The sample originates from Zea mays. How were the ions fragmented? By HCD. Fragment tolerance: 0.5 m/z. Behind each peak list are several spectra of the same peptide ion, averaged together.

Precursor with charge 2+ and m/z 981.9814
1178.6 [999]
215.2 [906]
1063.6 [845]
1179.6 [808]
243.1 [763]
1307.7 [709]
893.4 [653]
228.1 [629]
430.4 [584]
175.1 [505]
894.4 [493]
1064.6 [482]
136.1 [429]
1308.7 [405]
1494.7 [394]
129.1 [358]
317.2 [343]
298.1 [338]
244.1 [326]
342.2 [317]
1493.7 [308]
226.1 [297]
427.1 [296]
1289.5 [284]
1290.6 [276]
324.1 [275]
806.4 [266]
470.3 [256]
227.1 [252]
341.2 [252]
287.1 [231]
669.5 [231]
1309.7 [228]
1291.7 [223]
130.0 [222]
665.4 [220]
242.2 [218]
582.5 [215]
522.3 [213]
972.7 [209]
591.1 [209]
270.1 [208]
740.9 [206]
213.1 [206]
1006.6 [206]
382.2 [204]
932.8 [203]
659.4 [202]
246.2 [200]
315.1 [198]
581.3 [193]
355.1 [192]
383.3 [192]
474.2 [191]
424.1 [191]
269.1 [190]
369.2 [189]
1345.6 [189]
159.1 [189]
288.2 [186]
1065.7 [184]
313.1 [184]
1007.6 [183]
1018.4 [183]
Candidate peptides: {"ELVQWEN[+0.9840]GLSFNDIAAR": "99%"}
Modifications: deamidation on N7
Monoisotopic mass: 1961.9483 Da
Cleavages seen: 14 of 16
Order not fixed by the main ion series: E1-L2, N12-D13
Peak identities:
- 1178.6: y11
- 215.2: a2
- 1063.6: y10
- 1179.6: y11+i
- 243.1: b2
- 1307.7: y12
- 893.4: y8
- 228.1: y2-H2O
- 430.4: y4
- 175.1: y1
- 1064.6: y10+i
- 1308.7: y12+i
- 317.2: y3
- 342.2: b3
- 1493.7: y13
- 226.1: b2-NH3
- 1289.5: y12-H2O
- 1290.6: y12-H2O+i
- 324.1: b3-H2O
- 806.4: y7
- 470.3: b4
- 1006.6: y9
- 659.4: y6
- 246.2: y2
- 159.1: imm(W)